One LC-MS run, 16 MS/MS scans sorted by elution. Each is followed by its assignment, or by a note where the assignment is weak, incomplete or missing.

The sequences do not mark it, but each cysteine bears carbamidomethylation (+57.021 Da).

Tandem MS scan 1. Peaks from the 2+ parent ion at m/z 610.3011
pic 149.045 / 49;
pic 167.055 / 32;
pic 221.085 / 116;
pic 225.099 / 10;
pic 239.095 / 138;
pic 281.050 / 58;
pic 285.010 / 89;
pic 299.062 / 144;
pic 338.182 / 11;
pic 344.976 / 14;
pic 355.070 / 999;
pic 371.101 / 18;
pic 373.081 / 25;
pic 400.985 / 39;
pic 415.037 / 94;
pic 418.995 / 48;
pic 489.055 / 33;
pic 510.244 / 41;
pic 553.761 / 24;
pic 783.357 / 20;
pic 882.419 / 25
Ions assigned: 783.357 is y6 | 882.419 is y7 +V | 510.244 is y8++ +H | 553.761 is y9++ +S | 338.182 is b3 +ISH
What it could be:
- ISHVEYQTDK, probability 90%
Monoisotopic mass: 1218.5881 Da
Specificity: one end was not made by the enzyme

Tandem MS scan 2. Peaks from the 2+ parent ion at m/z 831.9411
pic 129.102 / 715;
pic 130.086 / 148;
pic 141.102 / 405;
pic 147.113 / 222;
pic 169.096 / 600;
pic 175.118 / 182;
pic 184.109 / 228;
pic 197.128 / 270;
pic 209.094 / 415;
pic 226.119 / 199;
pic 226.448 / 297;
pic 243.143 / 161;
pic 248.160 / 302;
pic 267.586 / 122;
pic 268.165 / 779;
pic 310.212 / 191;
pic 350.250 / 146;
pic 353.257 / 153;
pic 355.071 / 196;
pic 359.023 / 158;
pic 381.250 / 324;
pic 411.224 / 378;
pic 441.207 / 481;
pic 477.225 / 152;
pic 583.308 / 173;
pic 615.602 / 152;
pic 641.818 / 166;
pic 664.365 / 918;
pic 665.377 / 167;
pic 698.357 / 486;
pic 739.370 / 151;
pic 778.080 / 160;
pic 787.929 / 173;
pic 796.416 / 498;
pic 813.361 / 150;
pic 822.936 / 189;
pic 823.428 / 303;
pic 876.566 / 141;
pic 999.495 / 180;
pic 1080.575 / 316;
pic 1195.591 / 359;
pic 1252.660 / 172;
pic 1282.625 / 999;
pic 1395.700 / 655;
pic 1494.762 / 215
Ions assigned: 175.118 is y1 +R | 1080.575 is y8 | 1195.591 is y9 +D | 1282.625 is y10 +S | 641.818 is y10++ | 1395.700 is y11 +L | 698.357 is y11++ | 1494.762 is y12 +V | 169.096 is b2 +PA | 268.165 is b3 +V | 381.250 is b4 +L | 583.308 is b6 +SD | 739.370 is y12-NH3++ | 141.102 is a2 | 353.257 is a4 | 822.936 is prec-H2O++ | 823.428 is prec-NH3++
What it could be:
- PAVLSDHNWLINQR, probability 90%
Monoisotopic mass: 1661.8638 Da

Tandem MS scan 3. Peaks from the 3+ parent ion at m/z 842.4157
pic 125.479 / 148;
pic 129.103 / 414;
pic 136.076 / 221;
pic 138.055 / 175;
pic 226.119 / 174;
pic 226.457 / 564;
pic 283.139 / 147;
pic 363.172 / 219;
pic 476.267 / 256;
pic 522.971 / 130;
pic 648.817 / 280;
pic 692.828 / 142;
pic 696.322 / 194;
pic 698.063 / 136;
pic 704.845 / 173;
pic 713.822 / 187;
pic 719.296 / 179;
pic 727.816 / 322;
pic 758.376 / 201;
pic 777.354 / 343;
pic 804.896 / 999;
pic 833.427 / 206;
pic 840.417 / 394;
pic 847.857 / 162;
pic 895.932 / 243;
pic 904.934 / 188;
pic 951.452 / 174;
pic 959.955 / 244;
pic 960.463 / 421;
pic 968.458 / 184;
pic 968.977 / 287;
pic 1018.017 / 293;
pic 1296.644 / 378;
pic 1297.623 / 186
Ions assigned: 476.267 is y4 | 833.427 is y7 +QTQ | 1296.644 is y11 | 648.817 is y11++ | 804.896 is y14++ +PQS | 840.417 is y15++ +A | 968.458 is y17++ +QQ | 1018.017 is y18++ +V | 363.172 is b3 +YAQ | 895.932 is y16-NH3++ | 959.955 is y17-NH3++ | 226.119 is int. PQ | 283.139 is int. QPG | 136.076 is Imm-Y | 960.463 is y17-NH3++ M+1
What it could be:
- YAQQVQQAPQSPQTHQTQPGFR, probability 90%
Monoisotopic mass: 2524.2207 Da

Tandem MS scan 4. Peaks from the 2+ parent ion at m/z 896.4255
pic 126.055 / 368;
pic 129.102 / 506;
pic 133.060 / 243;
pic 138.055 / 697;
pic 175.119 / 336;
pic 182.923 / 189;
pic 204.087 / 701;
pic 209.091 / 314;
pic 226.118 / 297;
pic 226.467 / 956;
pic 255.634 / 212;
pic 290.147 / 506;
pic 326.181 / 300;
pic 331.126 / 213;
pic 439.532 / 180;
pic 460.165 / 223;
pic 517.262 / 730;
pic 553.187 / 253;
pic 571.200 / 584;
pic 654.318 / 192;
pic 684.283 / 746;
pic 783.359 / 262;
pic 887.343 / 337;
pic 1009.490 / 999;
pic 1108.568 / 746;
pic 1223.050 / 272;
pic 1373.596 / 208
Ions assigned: 517.262 is y5 | 654.318 is y6 +H | 1009.490 is y9 +LNQ | 1108.568 is y10 +V | 460.165 is b4 | 571.200 is b5 +Q[Ammonia-loss] | 684.283 is b6 +L | 783.359 is b7 +V | 129.102 is y1-H2O | 553.187 is b5-H2O
What it could be:
- QESDQ[Ammonia-loss]LVLNQHPASDK, probability 35%
- something unlisted, probability 65%

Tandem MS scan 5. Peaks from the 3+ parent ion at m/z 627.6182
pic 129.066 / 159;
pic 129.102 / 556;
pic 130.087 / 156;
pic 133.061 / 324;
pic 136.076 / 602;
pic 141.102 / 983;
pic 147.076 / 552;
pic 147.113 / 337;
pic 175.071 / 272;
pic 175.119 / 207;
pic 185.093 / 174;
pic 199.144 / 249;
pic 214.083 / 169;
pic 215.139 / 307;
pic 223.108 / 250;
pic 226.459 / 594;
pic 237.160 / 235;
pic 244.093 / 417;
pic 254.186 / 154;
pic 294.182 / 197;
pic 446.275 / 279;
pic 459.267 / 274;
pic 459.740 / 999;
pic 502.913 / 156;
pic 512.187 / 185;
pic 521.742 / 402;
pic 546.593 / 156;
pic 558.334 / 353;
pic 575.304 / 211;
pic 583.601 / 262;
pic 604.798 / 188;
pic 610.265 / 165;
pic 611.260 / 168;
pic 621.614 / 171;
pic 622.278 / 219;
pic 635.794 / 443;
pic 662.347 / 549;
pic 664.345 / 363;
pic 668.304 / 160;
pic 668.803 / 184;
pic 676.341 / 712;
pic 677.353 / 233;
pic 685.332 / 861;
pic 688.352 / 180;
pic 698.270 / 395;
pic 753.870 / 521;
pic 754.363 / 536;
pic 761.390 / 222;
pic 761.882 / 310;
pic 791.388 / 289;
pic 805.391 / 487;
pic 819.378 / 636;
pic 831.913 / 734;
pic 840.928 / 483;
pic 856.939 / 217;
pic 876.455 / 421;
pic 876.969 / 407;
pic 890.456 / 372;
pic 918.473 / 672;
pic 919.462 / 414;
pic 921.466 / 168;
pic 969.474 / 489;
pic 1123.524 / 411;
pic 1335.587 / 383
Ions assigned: 175.119 is y1 +R | 446.275 is y4 +SLA | 575.304 is y5 +E | 662.347 is y6 +S | 791.388 is y7 +E | 635.794 is y12++ | 685.332 is y13++ +V | 753.870 is y14++ +H | 502.913 is y14+++ | 819.378 is y15++ +M | 546.593 is y15+++ | 244.093 is b2 +DQ | 512.187 is b4 +MH | 611.260 is b5 +V | 610.265 is b11++ | 621.614 is prec-H2O+++
What it could be:
- DQMHVIDSAAESESLAR and a sodium ion in place of a proton (+21.982 Da), position not fixed by the fragments, probability 90%

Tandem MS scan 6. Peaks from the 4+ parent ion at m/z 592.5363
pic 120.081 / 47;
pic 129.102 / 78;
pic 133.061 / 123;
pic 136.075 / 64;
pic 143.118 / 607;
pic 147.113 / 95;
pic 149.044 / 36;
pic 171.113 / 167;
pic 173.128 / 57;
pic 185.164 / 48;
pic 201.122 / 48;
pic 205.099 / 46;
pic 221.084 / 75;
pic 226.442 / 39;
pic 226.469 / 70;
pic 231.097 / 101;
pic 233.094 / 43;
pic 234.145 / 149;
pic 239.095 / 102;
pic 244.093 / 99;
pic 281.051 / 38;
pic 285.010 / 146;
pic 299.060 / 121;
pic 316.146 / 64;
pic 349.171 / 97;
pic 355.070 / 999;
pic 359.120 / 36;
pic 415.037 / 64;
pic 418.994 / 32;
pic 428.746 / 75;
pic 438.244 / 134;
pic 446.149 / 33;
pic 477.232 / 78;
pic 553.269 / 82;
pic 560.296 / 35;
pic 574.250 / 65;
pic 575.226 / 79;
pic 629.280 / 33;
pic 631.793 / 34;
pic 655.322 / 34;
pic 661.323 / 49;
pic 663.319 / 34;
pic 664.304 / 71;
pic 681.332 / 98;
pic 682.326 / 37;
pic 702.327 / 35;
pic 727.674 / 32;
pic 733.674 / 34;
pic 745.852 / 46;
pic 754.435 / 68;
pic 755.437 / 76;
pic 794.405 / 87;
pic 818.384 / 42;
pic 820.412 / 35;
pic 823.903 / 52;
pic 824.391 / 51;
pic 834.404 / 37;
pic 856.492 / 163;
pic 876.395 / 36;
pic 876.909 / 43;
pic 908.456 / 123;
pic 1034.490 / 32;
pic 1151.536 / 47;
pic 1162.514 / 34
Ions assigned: none made
What it could be: no reliable match

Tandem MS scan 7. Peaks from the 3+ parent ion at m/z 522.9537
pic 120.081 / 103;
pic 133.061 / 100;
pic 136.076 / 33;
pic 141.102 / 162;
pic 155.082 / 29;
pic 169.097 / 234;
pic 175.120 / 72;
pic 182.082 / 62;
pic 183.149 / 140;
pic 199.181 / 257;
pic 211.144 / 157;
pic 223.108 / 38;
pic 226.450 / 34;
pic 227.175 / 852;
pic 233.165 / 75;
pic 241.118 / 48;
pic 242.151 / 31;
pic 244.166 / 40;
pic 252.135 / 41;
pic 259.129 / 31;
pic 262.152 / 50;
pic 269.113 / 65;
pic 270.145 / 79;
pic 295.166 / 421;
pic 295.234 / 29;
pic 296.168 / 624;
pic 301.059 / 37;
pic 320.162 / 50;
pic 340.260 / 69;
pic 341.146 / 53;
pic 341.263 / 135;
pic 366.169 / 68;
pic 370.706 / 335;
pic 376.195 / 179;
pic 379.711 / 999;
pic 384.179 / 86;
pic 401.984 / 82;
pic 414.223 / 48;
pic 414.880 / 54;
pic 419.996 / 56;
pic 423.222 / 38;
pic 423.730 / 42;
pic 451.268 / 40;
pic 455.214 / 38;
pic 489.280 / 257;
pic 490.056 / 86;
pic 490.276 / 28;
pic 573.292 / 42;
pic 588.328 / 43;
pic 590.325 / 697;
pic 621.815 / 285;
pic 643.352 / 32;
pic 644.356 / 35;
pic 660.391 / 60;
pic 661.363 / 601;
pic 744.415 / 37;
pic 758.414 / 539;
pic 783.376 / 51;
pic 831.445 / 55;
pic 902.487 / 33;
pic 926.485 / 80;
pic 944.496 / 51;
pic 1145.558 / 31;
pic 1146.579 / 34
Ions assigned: 175.120 is y1 +R | 451.268 is y3 +YL | 588.328 is y4 +H | 744.415 is y6 +GV | 831.445 is y7 +S | 902.487 is y8 +A | 1145.558 is y11 +GAD | 573.292 is y11++ | 621.815 is y12++ +P | 414.880 is y12+++ | 211.144 is b2 +LP | 183.149 is a2 | 136.076 is Imm-Y
What it could be:
- LPIPGADASGVHYLR with an M+1 precursor, probability 90%
Monoisotopic mass: 1564.8362 Da

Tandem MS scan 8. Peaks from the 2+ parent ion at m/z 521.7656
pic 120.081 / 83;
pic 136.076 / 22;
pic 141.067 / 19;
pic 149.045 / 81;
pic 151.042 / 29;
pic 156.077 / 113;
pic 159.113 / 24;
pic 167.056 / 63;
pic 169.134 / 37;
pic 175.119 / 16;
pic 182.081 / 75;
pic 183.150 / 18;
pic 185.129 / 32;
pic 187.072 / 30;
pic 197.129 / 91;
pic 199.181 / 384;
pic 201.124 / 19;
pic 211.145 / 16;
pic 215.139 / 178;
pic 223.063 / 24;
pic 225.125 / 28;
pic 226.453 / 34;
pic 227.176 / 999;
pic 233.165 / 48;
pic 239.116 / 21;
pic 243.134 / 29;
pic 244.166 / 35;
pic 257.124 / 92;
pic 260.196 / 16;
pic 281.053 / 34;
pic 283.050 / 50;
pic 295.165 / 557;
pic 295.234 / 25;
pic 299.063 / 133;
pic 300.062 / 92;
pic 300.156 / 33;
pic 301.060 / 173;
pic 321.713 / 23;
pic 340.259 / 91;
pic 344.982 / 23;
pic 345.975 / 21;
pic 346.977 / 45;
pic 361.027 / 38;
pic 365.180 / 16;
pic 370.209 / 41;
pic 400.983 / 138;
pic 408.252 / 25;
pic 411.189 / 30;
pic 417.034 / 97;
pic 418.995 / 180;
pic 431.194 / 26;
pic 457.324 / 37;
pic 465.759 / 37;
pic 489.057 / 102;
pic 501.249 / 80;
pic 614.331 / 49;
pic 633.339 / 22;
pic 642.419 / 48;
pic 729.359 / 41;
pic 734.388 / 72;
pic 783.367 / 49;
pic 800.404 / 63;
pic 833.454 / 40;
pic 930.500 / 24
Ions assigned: 156.077 is y1 +H | 257.124 is y2 +T | 370.209 is y3 +L | 501.249 is y4 +M | 614.331 is y5 +I | 729.359 is y6 +D | 365.180 is y6++ | 800.404 is y7 +A | 243.134 is b2 +EL | 239.116 is y2-H2O | 225.125 is b2-H2O | 411.189 is b4-H2O | 215.139 is a2
What it could be:
- ELADIMLTH, probability 98%
Monoisotopic mass: 1041.5165 Da
Specificity: one end was not made by the enzyme

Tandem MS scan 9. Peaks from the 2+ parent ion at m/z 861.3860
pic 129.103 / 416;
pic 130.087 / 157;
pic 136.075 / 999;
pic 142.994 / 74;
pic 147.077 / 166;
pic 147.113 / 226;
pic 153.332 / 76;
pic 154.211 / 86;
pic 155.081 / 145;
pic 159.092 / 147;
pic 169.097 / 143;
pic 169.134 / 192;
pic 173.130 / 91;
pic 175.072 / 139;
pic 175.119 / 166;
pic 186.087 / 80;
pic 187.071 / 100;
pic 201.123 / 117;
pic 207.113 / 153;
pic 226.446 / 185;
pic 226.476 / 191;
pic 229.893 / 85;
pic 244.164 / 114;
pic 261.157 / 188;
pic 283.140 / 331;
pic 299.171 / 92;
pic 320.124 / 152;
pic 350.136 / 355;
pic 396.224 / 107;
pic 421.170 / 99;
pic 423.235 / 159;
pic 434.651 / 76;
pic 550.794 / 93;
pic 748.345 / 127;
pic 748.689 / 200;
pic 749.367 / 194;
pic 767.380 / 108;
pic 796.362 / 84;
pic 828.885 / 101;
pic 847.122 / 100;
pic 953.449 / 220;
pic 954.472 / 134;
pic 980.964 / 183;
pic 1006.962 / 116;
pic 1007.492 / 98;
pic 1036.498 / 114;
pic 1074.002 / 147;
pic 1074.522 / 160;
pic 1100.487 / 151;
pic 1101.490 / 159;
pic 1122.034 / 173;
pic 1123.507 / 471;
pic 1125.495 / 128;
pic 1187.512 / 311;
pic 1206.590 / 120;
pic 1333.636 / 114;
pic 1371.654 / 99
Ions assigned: 175.119 is y1 +R | 423.235 is y3 +TF | 767.380 is y6 +NVM | 953.449 is y8 +AD | 1100.487 is y9 +M[Oxidation] | 1187.512 is y10 +S | 1371.654 is y12 +AL | 350.136 is b3 +YAD | 421.170 is b4 +A | 749.367 is y6-H2O | 207.113 is a2 | 828.885 is prec-CH4SO++ | 136.075 is Imm-Y | 1101.490 is y9 M+1
What it could be:
- YADALSM[Oxidation]ADNVMTFR with an M+1 precursor, probability 99%
Monoisotopic mass: 1719.7596 Da

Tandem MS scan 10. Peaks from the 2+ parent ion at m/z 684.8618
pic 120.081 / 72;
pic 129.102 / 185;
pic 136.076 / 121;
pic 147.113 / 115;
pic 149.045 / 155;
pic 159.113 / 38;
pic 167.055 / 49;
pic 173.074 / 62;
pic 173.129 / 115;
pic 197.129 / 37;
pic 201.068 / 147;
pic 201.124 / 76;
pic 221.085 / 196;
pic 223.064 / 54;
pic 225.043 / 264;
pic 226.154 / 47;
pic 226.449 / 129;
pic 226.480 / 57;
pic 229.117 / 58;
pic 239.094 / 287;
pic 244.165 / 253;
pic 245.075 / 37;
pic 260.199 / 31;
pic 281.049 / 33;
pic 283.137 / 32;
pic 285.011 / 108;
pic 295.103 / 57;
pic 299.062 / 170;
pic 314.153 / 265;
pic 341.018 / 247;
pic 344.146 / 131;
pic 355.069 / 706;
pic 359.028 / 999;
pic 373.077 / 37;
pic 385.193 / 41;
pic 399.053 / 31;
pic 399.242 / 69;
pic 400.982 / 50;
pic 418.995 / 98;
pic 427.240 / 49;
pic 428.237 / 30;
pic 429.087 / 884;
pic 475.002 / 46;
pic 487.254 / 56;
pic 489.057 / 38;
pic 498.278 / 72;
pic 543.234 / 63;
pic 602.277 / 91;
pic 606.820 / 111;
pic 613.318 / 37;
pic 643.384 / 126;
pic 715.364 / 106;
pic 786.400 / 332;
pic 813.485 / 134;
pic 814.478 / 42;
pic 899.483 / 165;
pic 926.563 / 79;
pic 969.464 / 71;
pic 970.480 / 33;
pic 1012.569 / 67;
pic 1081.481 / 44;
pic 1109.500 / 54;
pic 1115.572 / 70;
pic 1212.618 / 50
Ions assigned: 147.113 is y1 +K | 244.165 is y2 +P | 487.254 is y4 +QD | 602.277 is y5 +D | 715.364 is y6 +I | 786.400 is y7 +A | 899.483 is y8 +I | 1012.569 is y9 +L | 197.129 is b2 +VP | 129.102 is y1-H2O | 226.154 is y2-H2O | 385.193 is y7-NH3++ | 498.278 is y9-NH3++
What it could be:
- VPCLIAIDQDPK, probability 99%
Monoisotopic mass: 1367.7119 Da
Specificity: one end was not made by the enzyme

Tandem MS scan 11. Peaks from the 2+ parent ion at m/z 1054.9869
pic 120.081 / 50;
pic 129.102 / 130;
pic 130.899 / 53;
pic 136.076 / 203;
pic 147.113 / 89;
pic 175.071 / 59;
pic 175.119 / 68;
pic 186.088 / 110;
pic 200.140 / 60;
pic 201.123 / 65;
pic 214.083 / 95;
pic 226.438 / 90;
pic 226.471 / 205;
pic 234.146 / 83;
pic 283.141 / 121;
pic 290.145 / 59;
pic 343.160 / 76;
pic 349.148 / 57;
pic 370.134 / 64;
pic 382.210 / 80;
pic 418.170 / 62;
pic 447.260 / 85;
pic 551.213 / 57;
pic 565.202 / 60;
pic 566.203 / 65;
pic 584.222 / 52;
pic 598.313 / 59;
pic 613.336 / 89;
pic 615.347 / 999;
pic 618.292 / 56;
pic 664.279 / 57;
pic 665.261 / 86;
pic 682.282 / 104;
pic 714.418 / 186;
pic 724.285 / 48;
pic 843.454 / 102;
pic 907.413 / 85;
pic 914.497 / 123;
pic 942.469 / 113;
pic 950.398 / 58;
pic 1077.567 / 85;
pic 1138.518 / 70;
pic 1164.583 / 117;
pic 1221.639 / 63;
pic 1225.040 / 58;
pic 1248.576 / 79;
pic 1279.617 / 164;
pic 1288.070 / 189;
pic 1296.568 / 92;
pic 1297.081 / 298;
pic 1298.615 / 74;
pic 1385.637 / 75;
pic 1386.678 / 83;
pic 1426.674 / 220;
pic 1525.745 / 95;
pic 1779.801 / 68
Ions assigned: 147.113 is y1 +K | 234.146 is y2 +S | 447.260 is y4 +NV | 615.347 is y6 +PA | 714.418 is y7 +V | 843.454 is y8 +E | 914.497 is y9 +A | 1077.567 is y10 +Y | 1164.583 is y11 +S | 1279.617 is y12 +D | 1426.674 is y13 +F | 1525.745 is y14 +V | 186.088 is b2 +AN | 349.148 is b3 +Y | 682.282 is b6 +SM[Oxidation]V | 129.102 is y1-H2O | 598.313 is y6-NH3 | 418.170 is b4-H2O | 565.202 is b5-H2O | 618.292 is b6-CH4SO | 664.279 is b6-H2O | 665.261 is b6-NH3 | 283.141 is int. PAN | 382.210 is int. VPAN | 120.081 is Imm-F | 136.076 is Imm-Y | 566.203 is b5-H2O M+1
What it could be:
- ANYSM[Oxidation]VFDSYAEVPANVSK with an M+1 precursor, probability 99%
Monoisotopic mass: 2106.9568 Da

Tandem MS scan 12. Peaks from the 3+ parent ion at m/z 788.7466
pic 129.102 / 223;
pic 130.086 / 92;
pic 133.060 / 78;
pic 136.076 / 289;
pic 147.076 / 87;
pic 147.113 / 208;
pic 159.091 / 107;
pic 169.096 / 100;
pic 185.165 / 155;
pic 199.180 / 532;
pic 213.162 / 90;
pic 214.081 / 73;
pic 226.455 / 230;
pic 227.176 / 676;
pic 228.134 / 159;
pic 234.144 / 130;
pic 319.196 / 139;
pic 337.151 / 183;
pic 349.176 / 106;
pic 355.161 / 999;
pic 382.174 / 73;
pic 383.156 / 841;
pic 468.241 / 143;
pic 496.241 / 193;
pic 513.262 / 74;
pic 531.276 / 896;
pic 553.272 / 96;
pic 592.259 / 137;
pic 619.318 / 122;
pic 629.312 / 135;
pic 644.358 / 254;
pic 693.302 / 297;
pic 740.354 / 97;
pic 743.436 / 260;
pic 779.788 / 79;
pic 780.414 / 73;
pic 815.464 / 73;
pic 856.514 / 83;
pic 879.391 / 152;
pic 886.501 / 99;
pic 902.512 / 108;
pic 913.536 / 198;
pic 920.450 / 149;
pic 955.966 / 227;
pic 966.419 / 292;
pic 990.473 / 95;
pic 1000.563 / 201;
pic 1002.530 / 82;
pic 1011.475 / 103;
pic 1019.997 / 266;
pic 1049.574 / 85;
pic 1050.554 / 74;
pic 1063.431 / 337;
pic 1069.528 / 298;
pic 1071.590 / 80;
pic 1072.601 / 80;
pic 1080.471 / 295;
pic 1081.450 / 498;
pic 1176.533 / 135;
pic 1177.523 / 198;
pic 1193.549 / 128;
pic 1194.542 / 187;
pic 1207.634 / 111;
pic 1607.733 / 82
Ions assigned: 147.113 is y1 +K | 319.196 is y3 +TA | 531.276 is y5 +PD | 644.358 is y6 +I | 743.436 is y7 +V | 856.514 is y8 +L | 913.536 is y9 +G | 1000.563 is y10 +S | 1071.590 is y11 +A | 920.450 is y18++ | 955.966 is y19++ +A | 1019.997 is y20++ +Q | 1069.528 is y21++ +V | 227.176 is b2 +IL | 990.473 is b9 | 129.102 is y1-H2O | 130.086 is y1-NH3 | 513.262 is y5-H2O | 1011.475 is y20-NH3++ | 199.180 is a2 | 1072.601 is y11 M+1
What it could be:
- ILVQANEAETTTASGLVIPDTAK with a sodium ion in place of a proton (+21.982 Da) (unlocalised), probability 90%

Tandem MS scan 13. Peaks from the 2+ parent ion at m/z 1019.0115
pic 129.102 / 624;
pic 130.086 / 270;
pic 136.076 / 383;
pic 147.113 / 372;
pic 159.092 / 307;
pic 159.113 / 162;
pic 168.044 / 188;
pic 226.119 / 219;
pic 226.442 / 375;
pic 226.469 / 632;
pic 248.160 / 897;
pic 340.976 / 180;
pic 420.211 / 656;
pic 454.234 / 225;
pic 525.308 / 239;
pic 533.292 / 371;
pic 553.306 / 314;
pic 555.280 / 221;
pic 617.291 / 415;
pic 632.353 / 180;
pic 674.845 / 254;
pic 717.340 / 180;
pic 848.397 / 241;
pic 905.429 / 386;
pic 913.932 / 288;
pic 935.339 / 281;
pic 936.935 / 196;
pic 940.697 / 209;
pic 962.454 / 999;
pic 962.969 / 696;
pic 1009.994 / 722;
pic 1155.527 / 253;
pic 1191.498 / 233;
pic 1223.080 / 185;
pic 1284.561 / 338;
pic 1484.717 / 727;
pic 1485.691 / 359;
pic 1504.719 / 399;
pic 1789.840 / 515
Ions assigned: 147.113 is y1 +K | 248.160 is y2 +T | 420.211 is y4 +GD | 533.292 is y5 +I | 632.353 is y6 +V | 1484.717 is y14 | 913.932 is y17++ +QDV | 962.454 is y18++ +P | 454.234 is b4 | 553.306 is b5 +V | 1191.498 is b11 | 1504.719 is b14 +TIV | 1789.840 is b17 +IGD | 129.102 is y1-H2O | 130.086 is y1-NH3 | 905.429 is y17-NH3++ | 1009.994 is prec-H2O++ | 226.119 is int. PQ
What it could be:
- LPQDVSLEGDDTIVIGDTK and a sodium ion in place of a proton (+21.982 Da), position not fixed by the fragments, probability 90%

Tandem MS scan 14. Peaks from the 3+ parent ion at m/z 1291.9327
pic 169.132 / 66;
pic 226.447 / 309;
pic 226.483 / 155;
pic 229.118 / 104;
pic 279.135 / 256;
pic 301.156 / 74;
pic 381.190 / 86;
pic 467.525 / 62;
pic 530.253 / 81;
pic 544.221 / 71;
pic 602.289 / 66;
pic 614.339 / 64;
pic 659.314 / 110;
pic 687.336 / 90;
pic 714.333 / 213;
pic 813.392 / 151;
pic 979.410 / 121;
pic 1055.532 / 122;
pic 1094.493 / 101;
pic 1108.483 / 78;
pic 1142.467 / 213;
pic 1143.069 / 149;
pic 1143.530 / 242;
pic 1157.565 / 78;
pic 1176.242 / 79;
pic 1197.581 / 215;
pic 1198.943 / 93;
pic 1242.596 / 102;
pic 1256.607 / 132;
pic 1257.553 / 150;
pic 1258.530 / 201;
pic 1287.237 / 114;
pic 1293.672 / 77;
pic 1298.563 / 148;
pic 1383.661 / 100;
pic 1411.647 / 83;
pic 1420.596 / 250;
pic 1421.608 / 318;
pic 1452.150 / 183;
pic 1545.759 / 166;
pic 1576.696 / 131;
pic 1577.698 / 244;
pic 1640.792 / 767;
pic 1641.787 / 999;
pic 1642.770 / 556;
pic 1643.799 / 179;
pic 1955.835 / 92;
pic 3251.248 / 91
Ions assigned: none made
What it could be: no peptide assigned

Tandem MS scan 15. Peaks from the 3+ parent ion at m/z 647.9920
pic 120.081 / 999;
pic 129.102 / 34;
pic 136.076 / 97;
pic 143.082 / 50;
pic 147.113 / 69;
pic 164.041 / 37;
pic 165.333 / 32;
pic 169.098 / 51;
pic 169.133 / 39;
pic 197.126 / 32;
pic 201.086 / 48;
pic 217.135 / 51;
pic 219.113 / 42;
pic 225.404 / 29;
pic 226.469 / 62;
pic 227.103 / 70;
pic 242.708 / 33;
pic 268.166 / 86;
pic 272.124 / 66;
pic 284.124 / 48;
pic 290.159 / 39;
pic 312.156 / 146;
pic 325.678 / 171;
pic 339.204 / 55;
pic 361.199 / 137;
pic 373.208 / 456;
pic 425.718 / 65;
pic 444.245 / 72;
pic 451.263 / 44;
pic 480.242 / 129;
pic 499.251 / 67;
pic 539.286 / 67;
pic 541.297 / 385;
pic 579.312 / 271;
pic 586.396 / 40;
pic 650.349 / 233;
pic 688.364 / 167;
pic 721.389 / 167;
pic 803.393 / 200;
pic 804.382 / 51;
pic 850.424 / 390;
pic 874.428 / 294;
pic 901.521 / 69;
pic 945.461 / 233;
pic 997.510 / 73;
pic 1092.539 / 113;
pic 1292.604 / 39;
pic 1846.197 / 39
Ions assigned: 147.113 is y1 +K | 373.208 is y3 +PE | 444.245 is y4 +A | 541.297 is y5 +P | 688.364 is y6 +F | 803.393 is y7 +D | 874.428 is y8 +A | 945.461 is y9 +A | 1092.539 is y10 +F | 1292.604 is y12 +AE | 197.126 is b2 +PV | 312.156 is b3 +D | 480.242 is b5 +PA | 579.312 is b6 +V | 650.349 is b7 +A | 721.389 is b8 +A | 850.424 is b9 +E | 997.510 is b10 +F | 129.102 is y1-H2O | 169.133 is a2 | 143.082 is int. AA | 169.098 is int. PA | 201.086 is int. AE | 219.113 is int. FA | 227.103 is int. PE | 268.166 is int. PAV | 272.124 is int. AAE | 284.124 is int. DPA | 339.204 is int. PAVA | 120.081 is Imm-F
What it could be:
- PVDPAVAAEFAADFPAPEK, probability 99%
Monoisotopic mass: 1940.9520 Da

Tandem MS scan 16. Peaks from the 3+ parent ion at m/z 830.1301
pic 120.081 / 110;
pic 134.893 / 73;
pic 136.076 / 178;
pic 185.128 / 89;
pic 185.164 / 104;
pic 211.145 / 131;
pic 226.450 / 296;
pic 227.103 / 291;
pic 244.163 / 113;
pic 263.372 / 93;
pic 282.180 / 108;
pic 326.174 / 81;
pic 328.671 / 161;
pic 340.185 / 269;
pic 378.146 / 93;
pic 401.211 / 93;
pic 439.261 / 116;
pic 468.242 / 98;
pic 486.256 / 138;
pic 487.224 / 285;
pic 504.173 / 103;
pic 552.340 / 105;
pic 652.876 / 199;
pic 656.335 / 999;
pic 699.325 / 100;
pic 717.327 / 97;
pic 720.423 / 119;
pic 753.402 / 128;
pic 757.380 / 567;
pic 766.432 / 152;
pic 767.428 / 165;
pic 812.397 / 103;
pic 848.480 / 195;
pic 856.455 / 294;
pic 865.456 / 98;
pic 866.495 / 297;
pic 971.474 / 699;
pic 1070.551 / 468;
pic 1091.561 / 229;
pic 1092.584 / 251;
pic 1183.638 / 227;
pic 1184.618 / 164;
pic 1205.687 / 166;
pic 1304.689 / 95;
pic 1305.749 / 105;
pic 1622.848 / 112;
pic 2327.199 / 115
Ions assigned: 401.211 is y3 +PER | 656.335 is y6 +PSA | 328.671 is y6++ | 757.380 is y7 +T | 856.455 is y8 +V | 971.474 is y9 +D | 1070.551 is y10 +V | 1183.638 is y11 +L | 185.128 is b2 +IA | 486.256 is b5 +ATE | 767.428 is b8 +PAL | 866.495 is b9 +V | 1092.584 is b11 +PE | 1205.687 is b12 +L | 468.242 is b5-H2O | 848.480 is b9-H2O | 227.103 is int. EP | 282.180 is int. PAL | 340.185 is int. PEL | 552.340 is int. PELVL
What it could be:
- IAATEPALVPELVLVDVTPSAPER with an M+1 precursor, probability 99%
Monoisotopic mass: 2486.3632 Da

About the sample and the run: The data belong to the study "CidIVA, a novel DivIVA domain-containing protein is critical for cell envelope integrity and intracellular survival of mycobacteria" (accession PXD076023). The proteins underwent trypsin digestion. Tandem mass spectra were obtained on orbitrap by means of HCD fragmentation.